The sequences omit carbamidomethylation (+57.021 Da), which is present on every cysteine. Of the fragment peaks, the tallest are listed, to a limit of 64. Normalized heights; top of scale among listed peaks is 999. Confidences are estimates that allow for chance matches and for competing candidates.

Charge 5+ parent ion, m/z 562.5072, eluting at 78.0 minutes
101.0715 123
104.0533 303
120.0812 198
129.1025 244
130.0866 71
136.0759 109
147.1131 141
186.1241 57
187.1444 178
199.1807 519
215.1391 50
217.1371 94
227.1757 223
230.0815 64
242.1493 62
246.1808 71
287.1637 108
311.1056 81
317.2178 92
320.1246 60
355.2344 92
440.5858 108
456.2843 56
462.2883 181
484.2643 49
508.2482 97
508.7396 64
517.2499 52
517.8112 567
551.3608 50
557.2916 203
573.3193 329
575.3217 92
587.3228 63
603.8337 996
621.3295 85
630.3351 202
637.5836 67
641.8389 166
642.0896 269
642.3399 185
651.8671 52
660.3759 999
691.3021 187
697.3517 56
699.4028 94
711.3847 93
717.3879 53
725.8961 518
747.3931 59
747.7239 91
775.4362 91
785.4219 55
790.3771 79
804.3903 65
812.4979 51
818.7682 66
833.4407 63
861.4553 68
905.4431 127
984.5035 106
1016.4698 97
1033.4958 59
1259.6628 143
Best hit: LLQTIGKGEFGDVMLGDYRGNKVAVK
Confidence in the match: 0.99
Chemical formula: C125H206N34O37S | Calculated mass: 2807.5004 Da | Protein match: Tyrosine-protein kinase CSK (CSK, P41240) | Location: 197-222 | Residues the ladder does not order: G6-F10, G11-D12, Y18-V23
Interpreted peaks:
| m/z | ion |
|---|---|
| 101.0715 | immonium Q |
| 104.0533 | immonium M |
| 120.0812 | immonium F |
| 129.1025 | y1-18 |
| 130.0866 | y1-17 |
| 136.0759 | immonium Y |
| 147.1131 | y1 |
| 186.1241 | GK internal |
| 187.1444 | TI-28 internal |
| 199.1807 | a2 |
| 215.1391 | TI internal |
| 227.1757 | b2 |
| 242.1493 | LQ internal |
| 246.1808 | y2 |
| 317.2178 | y3 |
| 320.1246 | FGD internal |
| 355.2344 | b3 |
| 440.5858 | y12^3 |
| 456.2843 | b4 |
| 484.2643 | y13^3 |
| 517.8112 | y9^2 |
| 551.3608 | b5-18 |
| 575.3217 | y10^2 |
| 603.8337 | y11^2 |
| 621.3295 | b12-18^2 |
| 630.3351 | b12^2 |
| 651.8671 | y12-17^2 |
| 660.3759 | y12^2 |
| 717.3879 | y13-17^2 |
| 725.8961 | y13^2 |
| 747.3931 | y21^3 |
| 747.7239 | y21^3 13C |
| 775.4362 | y14^2 |
| 818.7682 | y23^3 |
| 861.4553 | y16^2 |
| 1259.6628 | b12 |

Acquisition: The sample was taken from Homo sapiens. Sample conditions: material: cultured breast cancer cells. Protein cleavage by trypsin. For these spectra the fragmentation method was HCD.